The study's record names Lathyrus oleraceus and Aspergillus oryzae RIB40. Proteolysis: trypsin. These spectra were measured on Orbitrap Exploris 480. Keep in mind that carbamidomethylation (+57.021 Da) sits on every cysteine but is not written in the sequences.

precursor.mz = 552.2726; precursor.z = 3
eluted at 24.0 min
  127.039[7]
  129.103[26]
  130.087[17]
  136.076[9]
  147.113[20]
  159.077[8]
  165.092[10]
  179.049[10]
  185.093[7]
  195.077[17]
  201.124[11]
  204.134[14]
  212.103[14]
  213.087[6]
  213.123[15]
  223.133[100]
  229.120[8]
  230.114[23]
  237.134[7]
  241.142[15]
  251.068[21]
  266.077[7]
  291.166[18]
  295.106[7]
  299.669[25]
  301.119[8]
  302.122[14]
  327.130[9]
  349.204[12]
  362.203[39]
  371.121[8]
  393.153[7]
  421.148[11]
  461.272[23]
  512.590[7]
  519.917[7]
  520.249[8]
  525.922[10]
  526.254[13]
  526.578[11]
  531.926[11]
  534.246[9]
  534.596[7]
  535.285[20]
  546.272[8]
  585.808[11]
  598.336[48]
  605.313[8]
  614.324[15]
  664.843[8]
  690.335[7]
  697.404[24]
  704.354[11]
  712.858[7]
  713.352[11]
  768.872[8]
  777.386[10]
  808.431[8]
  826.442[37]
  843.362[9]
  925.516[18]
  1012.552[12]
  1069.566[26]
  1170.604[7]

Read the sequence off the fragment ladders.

With m/z 552.2726 and charge 3+, the precursor has a neutral mass of 1653.796 Da.

y ladder (C-terminus first), start = water + proton (19.018):
y1 147.113: +128.095 = K
y2 204.134: +57.021 = G
y3 291.166: +87.032 = S
y4 362.203: +71.037 = A
y5 461.272: +99.069 = V
y6 598.336: +137.064 = H
y7 697.404: +99.068 = V
y8 826.442: +129.038 = E
y9 925.516: +99.074 = V
y10 1012.552: +87.036 = S
y11 1069.566: +57.014 = G
y12 1170.604: +101.038 = T
Whole peptide (MH+) minus the last y ion: 484.20 = a gap that this step does not resolve

Reading from the N-terminal end, the b series starts at a proton (1.007):
b2 230.114: +229.107 = maybe Q + T; order not shown
b3 327.130: +97.016 = N(-17.03)

Given the precursor mass, the b ion at 327.130 and the y ion at 1170.604 break bonds that are 158.08 apart: maybe A + S, or G + T; order not shown

Putting the steps together: <229.107>N[Ammonia-loss]<158.08>TGSVEVHVASGK. This is not a full sequence.

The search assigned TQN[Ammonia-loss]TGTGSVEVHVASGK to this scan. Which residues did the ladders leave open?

TQ weighs 229.106, for the gap of 229.107.
TG weighs 158.069, for the gap of 158.08.
Calculated mass 1653.796 Da; observed 1653.796 Da.

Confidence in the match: 0.90
Peak labels: 129.103: y1-H2O | 130.087: y1-NH3 | 147.113: y1 | 159.077: int TG | 201.124: int VE-CO | 204.134: y2 | 212.103: b2-H2O | 213.087: b2-NH3 | 229.120: int VE | 230.114: b2 | 237.134: int VH | 291.166: y3 | 299.669: y6 2+ | 327.130: b3 | 349.204: y7 2+ | 362.203: y4 | 461.272: y5 | 535.285: y11 2+ | 546.272: p-H2O 3+ | 585.808: y12 2+ | 598.336: y6 | 605.313: y13-H2O 2+ | 614.324: y13 2+ | 664.843: y14 2+ | 697.404: y7 | 704.354: y15-H2O 2+ | 713.352: y15 2+ | 768.872: y16-NH3 2+ | 777.386: y16 2+ | 808.431: y8-H2O | 826.442: y8 | 925.516: y9 | 1012.552: y10 | 1069.566: y11 | 1170.604: y12